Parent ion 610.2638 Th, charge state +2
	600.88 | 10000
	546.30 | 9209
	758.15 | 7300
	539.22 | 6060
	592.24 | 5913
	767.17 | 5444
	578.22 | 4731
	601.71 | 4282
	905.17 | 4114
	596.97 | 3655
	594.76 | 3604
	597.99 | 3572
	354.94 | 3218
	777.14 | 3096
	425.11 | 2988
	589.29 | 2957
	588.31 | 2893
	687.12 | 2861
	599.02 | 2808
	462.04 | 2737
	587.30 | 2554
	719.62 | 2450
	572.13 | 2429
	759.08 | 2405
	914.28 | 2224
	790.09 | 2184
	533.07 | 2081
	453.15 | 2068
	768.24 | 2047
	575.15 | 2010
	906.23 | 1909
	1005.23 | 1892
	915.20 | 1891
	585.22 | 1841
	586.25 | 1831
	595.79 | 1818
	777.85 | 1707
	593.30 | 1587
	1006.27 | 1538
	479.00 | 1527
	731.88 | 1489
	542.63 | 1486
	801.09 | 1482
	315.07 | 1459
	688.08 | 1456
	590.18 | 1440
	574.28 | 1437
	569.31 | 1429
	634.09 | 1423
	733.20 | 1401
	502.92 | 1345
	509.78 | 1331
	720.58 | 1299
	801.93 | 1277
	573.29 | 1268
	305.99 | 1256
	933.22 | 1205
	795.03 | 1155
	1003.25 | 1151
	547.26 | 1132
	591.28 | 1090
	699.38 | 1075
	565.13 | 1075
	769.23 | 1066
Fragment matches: 425.11 is y3 +SYR, 572.13 is y4 +F, 687.12 is y5 +D, 758.15 is y6 +A, 905.17 is y7 +M[Oxidation], 453.15 is y7 2+, 546.30 is y8 2+ +W, 315.07 is b3 +AGW, 462.04 is b4 +M[Oxidation], 533.07 is b5 +A, 777.14 is b7-H2O, 600.88 is prec-H2O 2+, 688.08 is y5 13C, 759.08 is y6 13C, 906.23 is y7 13C
Hits:
- AGWM[Oxidation]ADFSYR, firm, 99%
Chemical formula: C55H74N14O16S
Monoisotopic mass: 1218.5128 Da
Matched intensity: 34%
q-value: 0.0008
Residues the ladder does not order: A1-G2, S8-R10

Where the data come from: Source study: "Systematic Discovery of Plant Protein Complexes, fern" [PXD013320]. Sampled organism(s): Ceratopteris richardii. The digestion used trypsin. Mass spectrometer used: Orbitrap Fusion. Fragment masses are of low resolution, good to about 0.5 m/z.